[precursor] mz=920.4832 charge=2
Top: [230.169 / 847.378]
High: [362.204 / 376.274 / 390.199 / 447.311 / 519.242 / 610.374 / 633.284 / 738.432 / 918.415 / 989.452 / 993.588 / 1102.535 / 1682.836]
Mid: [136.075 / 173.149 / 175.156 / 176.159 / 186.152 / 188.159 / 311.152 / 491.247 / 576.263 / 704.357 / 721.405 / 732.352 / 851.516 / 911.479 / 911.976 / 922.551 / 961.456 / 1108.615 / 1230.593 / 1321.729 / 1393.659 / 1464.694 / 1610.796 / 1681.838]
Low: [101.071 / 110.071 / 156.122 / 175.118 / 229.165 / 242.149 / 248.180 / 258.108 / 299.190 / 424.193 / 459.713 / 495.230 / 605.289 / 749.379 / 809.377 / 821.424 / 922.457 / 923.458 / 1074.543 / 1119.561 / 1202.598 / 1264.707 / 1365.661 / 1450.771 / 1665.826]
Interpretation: (+229.16)-C(+57.02)EGGVDAALQYAK(+229.16)
Probability: 0.99
Theoretical neutral mass: 1838.9602 Da
Mass error: -4.6 ppm
Bonds covered: 12 of 12
Organism: Mus musculus
Precursor neutral mass: 1838.952 Da
Stretches of unproven order: none
Peaks accounted for:
101.071 → imm Q
136.075 → imm Y
230.169 → cleaved tag
242.149 → int(LQ)
258.108 → int(DAA)
362.204 → a1
376.274 → y1
390.199 → b1
447.311 → y2
491.247 → a2
519.242 → b2
576.263 → b3
605.289 → a4
610.374 → y3
633.284 → b4
704.357 → a5
721.405 → y4-17
732.352 → b5
738.432 → y4
847.378 → b6
851.516 → y5
911.479 → precursor-18^2+
911.976 → precursor-17^2+
918.415 → b7
922.551 → y6
961.456 → a8
989.452 → b8
993.588 → y7
1074.543 → a9
1102.535 → b9
1108.615 → y8
1202.598 → a10
1230.593 → b10
1264.707 → y10
1321.729 → y11
1365.661 → a11
1393.659 → b11
1450.771 → y12
1464.694 → b12

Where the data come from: The biological material was derived from Mus musculus. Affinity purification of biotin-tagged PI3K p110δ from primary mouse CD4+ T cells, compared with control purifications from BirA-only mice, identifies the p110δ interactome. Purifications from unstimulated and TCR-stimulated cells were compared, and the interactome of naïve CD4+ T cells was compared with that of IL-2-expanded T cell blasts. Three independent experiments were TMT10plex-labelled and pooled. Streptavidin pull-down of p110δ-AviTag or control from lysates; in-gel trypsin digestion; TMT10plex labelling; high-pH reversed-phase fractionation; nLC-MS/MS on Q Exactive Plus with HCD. Proteins were proteolysed with trypsin. These are HCD spectra acquired on Q Exactive Plus.